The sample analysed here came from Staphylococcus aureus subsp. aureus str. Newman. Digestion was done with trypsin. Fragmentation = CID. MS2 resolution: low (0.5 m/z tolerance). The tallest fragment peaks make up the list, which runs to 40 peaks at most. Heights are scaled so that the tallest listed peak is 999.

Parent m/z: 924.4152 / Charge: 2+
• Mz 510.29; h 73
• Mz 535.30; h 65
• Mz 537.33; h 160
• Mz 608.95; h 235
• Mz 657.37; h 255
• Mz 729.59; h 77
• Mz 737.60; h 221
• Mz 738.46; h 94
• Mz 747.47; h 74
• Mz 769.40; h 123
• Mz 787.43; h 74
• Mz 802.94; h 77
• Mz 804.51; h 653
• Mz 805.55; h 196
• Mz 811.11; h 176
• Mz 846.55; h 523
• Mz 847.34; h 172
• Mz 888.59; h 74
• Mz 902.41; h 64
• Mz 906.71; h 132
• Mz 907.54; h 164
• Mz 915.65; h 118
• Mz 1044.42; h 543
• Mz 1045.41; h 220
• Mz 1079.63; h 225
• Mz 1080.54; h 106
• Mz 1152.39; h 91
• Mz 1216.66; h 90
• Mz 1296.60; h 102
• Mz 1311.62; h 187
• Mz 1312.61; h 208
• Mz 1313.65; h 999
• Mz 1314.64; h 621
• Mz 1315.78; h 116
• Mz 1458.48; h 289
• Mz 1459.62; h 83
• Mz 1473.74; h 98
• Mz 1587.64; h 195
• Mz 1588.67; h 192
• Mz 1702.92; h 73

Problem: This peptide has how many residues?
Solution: Residue count: 16.

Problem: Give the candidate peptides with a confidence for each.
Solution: GVAFC(cam)PHC(cam)DGPLFENK (99%)

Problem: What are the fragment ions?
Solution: 1313.65 = y11, 804.51 = y7, 1314.64 = y11 M+1, 1044.42 = b9, 846.55 = y14^2, 657.37 = y11^2, 608.95 = y10^2, 1079.63 = y9, 737.60 = y12^2, 1045.41 = b9 M+1, 805.55 = y7 M+1, 1587.64 = b14, 1588.67 = b14 M+1, 1311.62 = b12, 811.11 = y13^2, 537.33 = y4, 769.40 = b7, 915.65 = prec-18^2, 1080.54 = y9 M+1, 1296.60 = y11-17, 1473.74 = y12, 1216.66 = y10, 729.59 = y6-18, 787.43 = y7-17, 747.47 = y6, 535.30 = b5, 902.41 = y8-17

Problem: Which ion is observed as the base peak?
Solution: The ion observed at m/z 1313.65 is y11. It represents the last 11 residues (PHCDGPLFENK), charge 1+.

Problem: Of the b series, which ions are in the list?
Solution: b5, b7, b9, b12 and b14.

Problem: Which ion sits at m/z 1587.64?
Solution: The peak at m/z 1587.64 is assigned to b14, which represents the first 14 residues (GVAFCPHCDGPLFE), charge 1+.

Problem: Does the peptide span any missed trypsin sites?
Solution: It has none.